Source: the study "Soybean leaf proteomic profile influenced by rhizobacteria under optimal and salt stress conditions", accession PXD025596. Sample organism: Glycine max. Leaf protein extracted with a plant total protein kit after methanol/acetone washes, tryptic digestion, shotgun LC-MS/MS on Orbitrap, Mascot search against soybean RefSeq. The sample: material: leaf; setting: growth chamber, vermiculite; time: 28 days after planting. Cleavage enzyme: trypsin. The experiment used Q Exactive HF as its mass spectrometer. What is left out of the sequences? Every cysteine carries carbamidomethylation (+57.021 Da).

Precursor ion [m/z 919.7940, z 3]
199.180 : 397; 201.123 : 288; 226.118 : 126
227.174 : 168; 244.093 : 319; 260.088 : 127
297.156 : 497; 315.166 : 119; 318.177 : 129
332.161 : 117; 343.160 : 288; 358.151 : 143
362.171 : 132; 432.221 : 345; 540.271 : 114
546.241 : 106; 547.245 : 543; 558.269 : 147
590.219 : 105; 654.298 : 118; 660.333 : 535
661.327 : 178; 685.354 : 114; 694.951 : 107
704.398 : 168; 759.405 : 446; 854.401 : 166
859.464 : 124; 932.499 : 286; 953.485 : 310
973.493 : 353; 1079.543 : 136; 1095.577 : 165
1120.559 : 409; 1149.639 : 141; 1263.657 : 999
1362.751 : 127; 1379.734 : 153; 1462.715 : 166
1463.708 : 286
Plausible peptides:
1) TVWGNPAQVGSVVGGEVFDVVLDNNGK | fairly confident
Modifications: none | Elemental formula: C122H189N33O40 | Calculated mass: 2756.3770 Da | Error: -6.1 ppm | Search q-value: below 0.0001 | Residues the ladder does not order: T1-V2, W3-N5, P6-Q8, G10-V13, G14-V17, D19-V20, N25-K27
Assignments: 201.123 b2; 244.093 internal GGE; 297.156 internal PAQ; 318.177 y3; 343.160 internal LDN; 358.151 internal WGN; 362.171 internal VFD; 432.221 y4; 547.245 y5; 558.269 b5; 660.333 y6; 759.405 y7; 854.401 b8; 953.485 b9; 973.493 y9; 1079.543 b11-H2O; 1120.559 y10; 1462.715 y14; 1463.708 y14 isotope